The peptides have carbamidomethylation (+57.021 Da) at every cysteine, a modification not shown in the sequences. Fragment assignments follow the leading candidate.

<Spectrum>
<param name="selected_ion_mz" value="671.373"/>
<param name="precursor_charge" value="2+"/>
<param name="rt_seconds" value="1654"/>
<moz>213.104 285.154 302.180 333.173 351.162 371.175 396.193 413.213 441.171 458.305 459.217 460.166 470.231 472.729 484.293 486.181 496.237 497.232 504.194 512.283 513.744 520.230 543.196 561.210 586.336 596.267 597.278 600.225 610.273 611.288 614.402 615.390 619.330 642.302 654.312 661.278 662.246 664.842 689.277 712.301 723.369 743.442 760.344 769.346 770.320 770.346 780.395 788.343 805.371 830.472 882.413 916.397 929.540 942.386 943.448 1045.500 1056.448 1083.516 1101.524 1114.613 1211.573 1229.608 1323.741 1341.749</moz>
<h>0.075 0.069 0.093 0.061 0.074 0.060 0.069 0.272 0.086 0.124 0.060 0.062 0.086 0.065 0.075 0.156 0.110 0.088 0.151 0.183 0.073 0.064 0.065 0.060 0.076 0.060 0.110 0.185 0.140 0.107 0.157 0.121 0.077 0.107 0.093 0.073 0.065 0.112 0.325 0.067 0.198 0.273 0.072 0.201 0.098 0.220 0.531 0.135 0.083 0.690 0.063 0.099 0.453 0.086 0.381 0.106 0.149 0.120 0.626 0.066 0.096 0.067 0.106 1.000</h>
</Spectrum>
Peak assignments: 285.154 -> b4 | 396.193 -> b5-17 | 413.213 -> b5 | 458.305 -> y4 | 512.283 -> b6 | 586.336 -> y12^2 | 614.402 -> y6 | 743.442 -> y7 | 830.472 -> y8 | 929.540 -> y9 | 1114.613 -> y11 | 1341.749 -> p
Possible peptides: {"VAGGQVSEGVVLAR": "99%"}
Elemental formula: C57H100N18O19 | Backbone bonds with an ion: 8 of 13 | Source protein: Methylcrotonyl-CoA carboxylase biotin-containing subunit (CCNA_02250, A0A0H3C9X8) | Specificity: one end was not made by the enzyme

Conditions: Derived from Caulobacter vibrioides NA1000. Sample details: strain: NA1000; medium: PYE. Digest: trypsin. Instrument | timsTOF Pro.